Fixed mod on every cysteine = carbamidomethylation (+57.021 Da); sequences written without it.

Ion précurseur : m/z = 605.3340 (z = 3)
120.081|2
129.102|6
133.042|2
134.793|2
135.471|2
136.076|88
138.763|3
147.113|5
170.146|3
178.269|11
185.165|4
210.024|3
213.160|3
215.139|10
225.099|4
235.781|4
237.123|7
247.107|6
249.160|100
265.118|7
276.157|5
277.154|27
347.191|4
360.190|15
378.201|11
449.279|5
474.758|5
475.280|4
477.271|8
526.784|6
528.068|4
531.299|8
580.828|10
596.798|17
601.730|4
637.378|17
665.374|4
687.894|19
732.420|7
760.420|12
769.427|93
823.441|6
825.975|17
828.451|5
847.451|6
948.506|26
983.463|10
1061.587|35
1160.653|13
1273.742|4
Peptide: YLYTLVITDKEKAEK (prob. 0.99)
Modifications: none
Elemental formula: C84H136N18O26
Precursor error: -3.9 ppm
Cleavages seen: 13 of 14
Protein's organism: Mus musculus
Order not fixed by the main ion series: K10-E11
Peaks accounted for:
129.102: y1-H2O
136.076: Y immonium
147.113: y1
185.165: int. LV-CO
213.160: int. LV
215.139: int. TL
237.123: int. YT-CO
247.107: int. YT-H2O
249.160: a2
265.118: int. YT
276.157: y2
277.154: b2
347.191: y3
360.190: int. LYT-H2O
378.201: int. LYT
474.758: y8++
475.280: y4
477.271: int. YTLV
531.299: y9++
580.828: y10++
637.378: y11++
687.894: y12++
732.420: y6
760.420: y13-H2O++
769.427: y13++
825.975: y14++
847.451: y7
948.506: y8
1061.587: y9
1160.653: y10
1273.742: y11

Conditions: The sample comes from Mus musculus. 80S monosomes isolated; proteins extracted in urea buffer, trypsin digested, desalted on tC18 Sep-Pak; nanoLC (Easy-nLC 1200, PepMap C18 trap and 25 cm analytical column) coupled to Orbitrap Fusion Lumos. Experimental condition: material: liver; time: adult; extract: 80S ribosome (monosome) proteins. Cleavage enzyme: trypsin. Instrument: Orbitrap Fusion Lumos, HCD.